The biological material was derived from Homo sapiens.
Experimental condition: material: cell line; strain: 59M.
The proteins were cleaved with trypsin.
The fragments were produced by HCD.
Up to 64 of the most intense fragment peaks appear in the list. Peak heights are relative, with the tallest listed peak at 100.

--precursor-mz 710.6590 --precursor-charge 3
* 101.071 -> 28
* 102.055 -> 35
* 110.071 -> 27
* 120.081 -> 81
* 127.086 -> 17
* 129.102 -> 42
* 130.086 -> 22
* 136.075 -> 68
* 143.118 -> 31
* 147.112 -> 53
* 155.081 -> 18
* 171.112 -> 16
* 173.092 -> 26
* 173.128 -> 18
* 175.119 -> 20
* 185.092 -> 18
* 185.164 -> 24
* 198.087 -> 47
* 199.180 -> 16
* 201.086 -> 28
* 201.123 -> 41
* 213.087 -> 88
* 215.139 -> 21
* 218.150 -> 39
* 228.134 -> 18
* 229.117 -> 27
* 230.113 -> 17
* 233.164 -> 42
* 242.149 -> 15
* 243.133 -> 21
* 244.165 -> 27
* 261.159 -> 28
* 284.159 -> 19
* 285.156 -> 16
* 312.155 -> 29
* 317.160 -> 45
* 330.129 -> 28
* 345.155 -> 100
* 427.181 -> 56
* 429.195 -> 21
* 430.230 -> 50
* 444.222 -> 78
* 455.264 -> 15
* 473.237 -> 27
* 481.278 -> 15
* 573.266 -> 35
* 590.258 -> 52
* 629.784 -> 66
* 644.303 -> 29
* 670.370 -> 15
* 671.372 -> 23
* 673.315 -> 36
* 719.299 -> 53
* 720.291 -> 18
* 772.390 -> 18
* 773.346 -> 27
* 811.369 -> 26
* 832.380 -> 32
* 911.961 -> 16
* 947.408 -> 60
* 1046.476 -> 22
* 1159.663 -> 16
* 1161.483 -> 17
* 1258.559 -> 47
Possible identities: {"(carb)-GPFVEAEVPDVDLEC(cam)PDAK": "near certain"}
Molecular formula: C92H140N22O34S | Calculated monoisotopic mass: 2128.9623 Da | Error: -3.3 ppm | Matched intensity: 70% | Backbone bonds with an ion: 15 of 18 | Protein's organism: Homo sapiens | Neutral mass: 2128.955 Da | Residues whose order the peaks leave open: G1-P2, P9-D10, P16-D17
Peak identities: immonium E (102.055); immonium F (120.081); y(1)-H2O (129.102); y(1)-NH3 (130.086); y(1) (147.112); int(EA-CO) (173.092); int(PD-CO) (185.092); b(2) (198.087); int(EA) (201.086); y(2)-NH3 (201.123); int(PD) (213.087); int(LE-CO) (215.139); y(2) (218.150); int(VE) (229.117); int(LE) (243.133); int(VPD) (312.155); a(3) (317.160); int(EAE) (330.129); b(3) (345.155); int(PDVD) (427.181); int(VEAE) (429.195); y(4) (430.230); b(4) (444.222); int(PFVE) (473.237); b(5) (573.266); y(5) (590.258); y(11)²⁺ (629.784); b(6) (644.303); int(PFVEAE) (673.315); y(6) (719.299); b(7) (773.346); y(7) (832.380); y(8) (947.408); y(9) (1046.476); y(11) (1258.559)